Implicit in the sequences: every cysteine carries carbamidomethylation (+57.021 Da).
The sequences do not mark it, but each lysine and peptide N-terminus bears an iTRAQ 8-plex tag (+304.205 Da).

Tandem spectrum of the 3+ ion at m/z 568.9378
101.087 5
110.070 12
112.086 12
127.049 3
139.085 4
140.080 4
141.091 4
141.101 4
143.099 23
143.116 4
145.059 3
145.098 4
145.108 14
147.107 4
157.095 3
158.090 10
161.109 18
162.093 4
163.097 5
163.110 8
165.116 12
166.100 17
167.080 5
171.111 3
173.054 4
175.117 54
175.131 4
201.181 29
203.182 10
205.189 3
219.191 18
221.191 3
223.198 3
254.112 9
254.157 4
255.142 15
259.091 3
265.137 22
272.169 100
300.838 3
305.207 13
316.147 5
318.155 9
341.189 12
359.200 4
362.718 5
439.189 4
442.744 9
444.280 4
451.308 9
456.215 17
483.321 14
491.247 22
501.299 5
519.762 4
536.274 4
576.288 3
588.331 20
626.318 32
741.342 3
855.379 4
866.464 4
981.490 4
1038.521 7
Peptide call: RGSFGGDGLDS(+79.97)PR 99%
Modifications: phosphorylation on S11 | Calculated monoisotopic mass: 1703.7935 Da | Mass error: -1.1 ppm | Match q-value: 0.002 | Species: Drosophila melanogaster | Precursor neutral mass: 1703.792 Da | Stretches of unproven order: R1-G6, L9-S11
Labelled peaks: 272.169 -> y2, 175.117 -> y1, 626.318 -> y6-H3PO4, 491.247 -> b7++, 588.331 -> b3-NH3, 456.215 -> y4-H3PO4, 255.142 -> y2-NH3, 305.207 -> intact tag, 112.086 -> imm(R-NH3), 341.189 -> y3-H3PO4, 158.090 -> y1-NH3, 1038.521 -> b8, 501.299 -> b2-NH3, 981.490 -> b7, 519.762 -> b8++, 143.116 -> int. GL-CO, 536.274 -> parent-H3PO4+++, 254.157 -> y2-H2O, 866.464 -> b6, 855.379 -> y9-H3PO4, 173.054 -> int. GD, 741.342 -> y7-H3PO4, 171.111 -> int. GL, 127.049 -> int. GS-H2O, 145.059 -> int. GS

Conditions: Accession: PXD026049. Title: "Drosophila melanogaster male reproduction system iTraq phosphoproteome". Taxonomy: Drosophila melanogaster. Sample conditions: material: male reproductive system (testis, accessory gland, ejaculatory duct, ejaculatory bulb); extract: TiO2 phosphopeptide enrichment; mixed conditions: Wolbachia wMel-infected and uninfected males, 3 replicates each. enzyme=trypsin. Spectra were acquired by HCD fragmentation; the instrument was Q Exactive HF.